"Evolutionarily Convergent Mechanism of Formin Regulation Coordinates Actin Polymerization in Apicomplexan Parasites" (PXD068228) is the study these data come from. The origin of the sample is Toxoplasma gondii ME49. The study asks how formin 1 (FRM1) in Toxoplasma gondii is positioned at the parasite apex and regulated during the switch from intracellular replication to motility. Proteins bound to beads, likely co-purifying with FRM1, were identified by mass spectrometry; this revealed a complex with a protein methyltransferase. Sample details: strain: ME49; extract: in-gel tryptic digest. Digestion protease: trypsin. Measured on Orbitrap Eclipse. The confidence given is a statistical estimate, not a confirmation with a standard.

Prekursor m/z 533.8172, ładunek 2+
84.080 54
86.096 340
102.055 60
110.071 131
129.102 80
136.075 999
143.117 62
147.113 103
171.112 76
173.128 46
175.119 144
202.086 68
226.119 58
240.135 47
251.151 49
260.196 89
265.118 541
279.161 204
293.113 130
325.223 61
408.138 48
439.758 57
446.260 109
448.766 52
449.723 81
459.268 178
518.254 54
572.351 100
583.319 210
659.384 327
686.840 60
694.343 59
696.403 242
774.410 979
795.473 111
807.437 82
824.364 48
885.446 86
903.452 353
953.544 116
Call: LGTVIHGELK (very high)
Molecular formula: C48H83N13O14 | Monoisotopic mass: 1065.6182 Da | Precursor mass error: +1.5 ppm | Matched intensity: 29% | Backbone bonds with an ion: 8 of 9 | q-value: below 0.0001 | Order not shown by the fragments: G7-E8
Annotation:
mz,ion
147.113,y1
260.196,y2
446.260,y4
583.319,y5
696.403,y6
795.473,y7
448.766,y8^2
953.544,y9
171.112,b2
807.437,b8
129.102,y1-H2O
439.758,y8-H2O^2
143.117,a2
84.080,imm(K-NH3)
86.096,imm(L/I)
102.055,imm(E)
110.071,imm(H)
Another precursor seems to contribute: YEDSINAVR/2 at m/z 533.76, with y1 175.119, b2 293.113, b3 408.138, y4 459.268, y5 572.351, y6 659.384, y7 774.410, y8 903.452